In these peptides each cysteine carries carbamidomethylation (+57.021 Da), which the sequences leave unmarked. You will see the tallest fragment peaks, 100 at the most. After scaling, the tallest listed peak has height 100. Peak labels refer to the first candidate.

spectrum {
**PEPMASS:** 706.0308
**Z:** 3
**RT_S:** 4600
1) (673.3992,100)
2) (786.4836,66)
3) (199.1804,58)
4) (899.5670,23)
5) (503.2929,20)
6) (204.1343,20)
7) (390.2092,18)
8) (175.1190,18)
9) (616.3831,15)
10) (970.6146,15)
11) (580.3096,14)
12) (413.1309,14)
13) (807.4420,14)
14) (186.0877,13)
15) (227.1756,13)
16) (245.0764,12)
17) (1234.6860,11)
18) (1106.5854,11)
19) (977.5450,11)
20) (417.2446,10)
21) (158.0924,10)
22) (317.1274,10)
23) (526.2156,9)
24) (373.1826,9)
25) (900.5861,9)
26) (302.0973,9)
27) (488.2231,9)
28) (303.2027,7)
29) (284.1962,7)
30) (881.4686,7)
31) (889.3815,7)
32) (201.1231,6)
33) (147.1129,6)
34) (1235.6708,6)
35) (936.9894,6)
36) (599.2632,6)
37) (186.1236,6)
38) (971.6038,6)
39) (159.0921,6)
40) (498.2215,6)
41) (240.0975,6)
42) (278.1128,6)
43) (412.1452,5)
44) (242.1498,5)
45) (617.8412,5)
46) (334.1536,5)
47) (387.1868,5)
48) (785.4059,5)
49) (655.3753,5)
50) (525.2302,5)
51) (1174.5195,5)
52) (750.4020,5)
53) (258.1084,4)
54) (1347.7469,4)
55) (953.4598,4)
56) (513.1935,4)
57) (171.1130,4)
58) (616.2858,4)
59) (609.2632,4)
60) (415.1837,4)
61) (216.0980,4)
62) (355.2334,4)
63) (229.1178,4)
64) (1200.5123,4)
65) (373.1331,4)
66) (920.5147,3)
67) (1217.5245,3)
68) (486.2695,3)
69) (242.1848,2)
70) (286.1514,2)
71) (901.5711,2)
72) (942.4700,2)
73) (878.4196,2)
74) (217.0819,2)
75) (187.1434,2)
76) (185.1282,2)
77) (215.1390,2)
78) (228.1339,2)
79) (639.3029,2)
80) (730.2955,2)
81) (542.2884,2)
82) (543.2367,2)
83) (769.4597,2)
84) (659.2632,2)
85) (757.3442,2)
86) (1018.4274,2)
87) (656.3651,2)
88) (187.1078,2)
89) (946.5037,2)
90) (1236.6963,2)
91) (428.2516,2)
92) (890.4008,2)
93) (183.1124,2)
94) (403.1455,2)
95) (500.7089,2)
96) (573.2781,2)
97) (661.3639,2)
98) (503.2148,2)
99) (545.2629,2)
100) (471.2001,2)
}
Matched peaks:
175.1190: y1
390.2092: y3
503.2929: y4
616.3831: y5
673.3992: y6
786.4836: y7
899.5670: y8
970.6146: y9
186.0877: b2
317.1274: b3
488.2231: b4
616.2858: b6
889.3815: b9
1018.4274: b10
1217.5245: b12
609.2632: b12 2+
286.1514: y2-NH3
373.1826: y3-NH3
486.2695: y4-NH3
656.3651: y6-NH3
769.4597: y7-NH3
471.2001: b4-NH3
599.2632: b6-NH3
500.7089: b10-H2O 2+
158.0924: a2
171.1130: int. IG
183.1124: int. IS-H2O
185.1282: int. AI
199.1804: int. II-CO
201.1231: int. IS
216.0980: int. SQ
217.0819: int. TD
227.1756: int. II
240.0975: int. EQ-H2O
245.0764: int. DE
258.1084: int. EQ
284.1962: int. IIG
355.2334: int. AIIG
373.1331: int. DEQ
403.1455: int. GTDE
Hits:
* NAMK[Carbamyl]GAGTDEQAIIGIISQR (90%)
Modified residues: carbamylation on K4
Elemental formula: C87H150N28O31S
Theoretical neutral mass: 2115.0743 Da
Precursor error: -1.7 ppm
Intensity explained: 61%
Backbone bonds with an ion: 14 of 19
Protein match: Annexin (DPMN_036687, A0A9D4RP24)
Location: 25-44
Observed mass: 2115.071 Da
Order not shown by the fragments: N1-A2, G5-A6, G7-D9, S18-Q19

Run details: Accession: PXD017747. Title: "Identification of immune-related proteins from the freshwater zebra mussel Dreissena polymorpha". Biological source: Dreissena polymorpha. Proteolysis was carried out with trypsin. Instrument | Q Exactive HF.